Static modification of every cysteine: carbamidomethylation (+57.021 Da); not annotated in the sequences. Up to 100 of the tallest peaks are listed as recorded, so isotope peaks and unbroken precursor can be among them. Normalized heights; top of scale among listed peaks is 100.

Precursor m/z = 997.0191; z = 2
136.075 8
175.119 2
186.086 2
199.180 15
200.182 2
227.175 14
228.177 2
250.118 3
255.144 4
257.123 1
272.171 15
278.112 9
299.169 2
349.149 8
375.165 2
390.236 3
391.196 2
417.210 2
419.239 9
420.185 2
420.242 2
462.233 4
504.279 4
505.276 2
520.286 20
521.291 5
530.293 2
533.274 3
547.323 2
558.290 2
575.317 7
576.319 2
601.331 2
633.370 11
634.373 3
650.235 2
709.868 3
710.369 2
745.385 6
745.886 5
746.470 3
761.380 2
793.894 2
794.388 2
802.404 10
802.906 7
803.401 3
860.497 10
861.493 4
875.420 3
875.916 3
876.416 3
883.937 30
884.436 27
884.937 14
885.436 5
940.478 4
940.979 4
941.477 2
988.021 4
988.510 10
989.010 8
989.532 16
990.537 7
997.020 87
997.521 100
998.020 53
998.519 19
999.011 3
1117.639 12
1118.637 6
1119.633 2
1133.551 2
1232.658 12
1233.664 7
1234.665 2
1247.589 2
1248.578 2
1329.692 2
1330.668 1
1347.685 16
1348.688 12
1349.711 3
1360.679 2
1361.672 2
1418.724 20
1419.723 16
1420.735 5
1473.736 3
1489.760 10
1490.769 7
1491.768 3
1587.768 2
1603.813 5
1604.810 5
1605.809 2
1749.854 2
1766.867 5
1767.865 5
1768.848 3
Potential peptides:
1. LIYNAADDKENLITFPR (very strong)
Molecular formula: C90H141N23O28
Calculated monoisotopic mass: 1992.0316 Da
Mass error: -4.0 ppm
Backbone bonds with an ion: 16 of 16
Annotated peaks:
136.075: immonium Y
175.119: y1+
186.086: internal NA
199.180: a2+
200.182: a2+ isotope
227.175: b2+
228.177: b2+ isotope
250.118: internal YN-CO
255.144: y2-NH3+
257.123: internal NAA
272.171: y2+
278.112: internal YN
349.149: internal YNA
390.236: b3+
391.196: internal IYN
419.239: y3+
420.185: internal YNAA
420.242: y3+ isotope
462.233: internal IYNA
504.279: b4+
520.286: y4+
521.291: y4+ isotope
547.323: a5+
558.290: b5-NH3+
575.317: b5+
576.319: b5+ isotope
633.370: y5+
634.373: y5+ isotope
709.868: y12++
710.369: y12++ isotope
745.385: y13++
745.886: y13++ isotope
761.380: b7+
793.894: y14-NH3++
802.404: y14++
802.906: y14++ isotope
803.401: y14++ 2nd isotope
860.497: y7+
875.420: y15-NH3++
875.916: y15-NH3++ isotope
876.416: y15-NH3++ 2nd isotope
883.937: y15++
884.436: y15++ isotope
884.937: y15++ 2nd isotope
885.436: y15++ 3rd isotope
940.478: y16++
940.979: y16++ isotope
941.477: y16++ 2nd isotope
988.021: prec-H2O++
988.510: prec-NH3++
989.010: prec-NH3++ isotope
989.532: y8+
990.537: y8+ isotope
997.020: prec++
997.521: prec++ isotope
998.020: prec++ 2nd isotope
998.519: prec++ 3rd isotope
1117.639: y9+
1118.637: y9+ isotope
1119.633: y9+ 2nd isotope
1133.551: b10+
1232.658: y10+
1233.664: y10+ isotope
1234.665: y10+ 2nd isotope
1247.589: b11+
1330.668: y11-NH3+
1347.685: y11+
1348.688: y11+ isotope
1360.679: b12+
1361.672: b12+ isotope
1418.724: y12+
1419.723: y12+ isotope
1420.735: y12+ 2nd isotope
1489.760: y13+
1490.769: y13+ isotope
1491.768: y13+ 2nd isotope
1603.813: y14+
1604.810: y14+ isotope
1605.809: y14+ 2nd isotope
1749.854: y15-NH3+
1766.867: y15+
1767.865: y15+ isotope

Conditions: The sample derives from Homo sapiens. Fragmentation technique: HCD.